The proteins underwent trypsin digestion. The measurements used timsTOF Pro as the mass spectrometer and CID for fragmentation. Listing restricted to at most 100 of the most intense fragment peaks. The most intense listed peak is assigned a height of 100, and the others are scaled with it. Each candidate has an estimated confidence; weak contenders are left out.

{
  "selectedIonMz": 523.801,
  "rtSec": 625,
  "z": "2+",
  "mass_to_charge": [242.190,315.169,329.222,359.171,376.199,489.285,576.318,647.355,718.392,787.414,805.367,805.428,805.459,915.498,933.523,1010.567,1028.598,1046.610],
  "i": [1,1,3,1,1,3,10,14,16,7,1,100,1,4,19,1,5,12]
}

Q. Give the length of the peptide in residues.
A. It contains 10 residues.

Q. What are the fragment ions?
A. 376.199 (y3 +NSR) | 489.285 (y4 +L) | 576.318 (y5 +S) | 647.355 (y6 +A) | 718.392 (y7 +A) | 805.428 (y8 +S) | 933.523 (y9 +K) | 242.190 (b2 +LK) | 329.222 (b3 +S) | 359.171 (y3-NH3) | 787.414 (y8-H2O) | 1046.610 (prec) | 315.169 (SLN internal)

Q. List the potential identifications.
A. LKSAASLNSR
ID confidence: 0.99

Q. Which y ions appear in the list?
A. y3, y4, y5, y6, y7, y8 and y9.

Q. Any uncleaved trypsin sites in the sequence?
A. n = 1; after K2.